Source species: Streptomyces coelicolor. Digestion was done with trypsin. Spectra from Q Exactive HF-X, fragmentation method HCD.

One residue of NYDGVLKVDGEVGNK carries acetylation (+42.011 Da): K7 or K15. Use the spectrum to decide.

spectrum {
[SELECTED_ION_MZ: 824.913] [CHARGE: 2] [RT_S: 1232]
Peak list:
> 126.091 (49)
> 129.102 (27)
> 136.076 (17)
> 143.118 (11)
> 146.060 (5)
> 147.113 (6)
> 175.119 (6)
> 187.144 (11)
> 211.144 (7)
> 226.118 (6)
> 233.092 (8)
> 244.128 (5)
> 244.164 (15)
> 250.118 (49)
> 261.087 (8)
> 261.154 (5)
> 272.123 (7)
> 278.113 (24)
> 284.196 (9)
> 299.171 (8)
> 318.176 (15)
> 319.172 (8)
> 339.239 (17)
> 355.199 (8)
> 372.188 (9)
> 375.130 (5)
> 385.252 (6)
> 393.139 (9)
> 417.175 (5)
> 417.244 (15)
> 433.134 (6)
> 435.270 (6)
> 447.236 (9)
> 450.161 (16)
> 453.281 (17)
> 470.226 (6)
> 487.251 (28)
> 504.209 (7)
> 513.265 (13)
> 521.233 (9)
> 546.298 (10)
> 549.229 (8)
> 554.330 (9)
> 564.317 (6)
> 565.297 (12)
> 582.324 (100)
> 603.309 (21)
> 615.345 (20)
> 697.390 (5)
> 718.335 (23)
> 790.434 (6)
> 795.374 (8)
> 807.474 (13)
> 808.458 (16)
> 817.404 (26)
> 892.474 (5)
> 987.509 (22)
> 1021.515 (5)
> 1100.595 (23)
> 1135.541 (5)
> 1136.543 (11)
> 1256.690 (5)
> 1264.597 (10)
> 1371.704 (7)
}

The modification is located at K7, i.e. NYDGVLK(+42.01)VDGEVGNK. Compatible with y6 at 603.309, y7 at 718.335 and y8 at 817.404: K7. Not compatible: K15.

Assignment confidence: secure
Assignments:
ion	m/z
y1	147.113
y2	261.154
y3	318.176
y4	417.244
y6	603.309
y7	718.335
y8	817.404
y9	987.509
y10	1100.595
y12	1256.690
y13	1371.704
b2	278.113
b3	393.139
b4	450.161
b5	549.229
y1-H2O	129.102
y2-NH3	244.128
b2-NH3	261.087
b3-H2O	375.130
b4-NH3	433.134
a2	250.118
a5	521.233
DGV internal	272.123
imm K(ac)-NH3	126.091
imm Y	136.076
imm K(ac)	143.118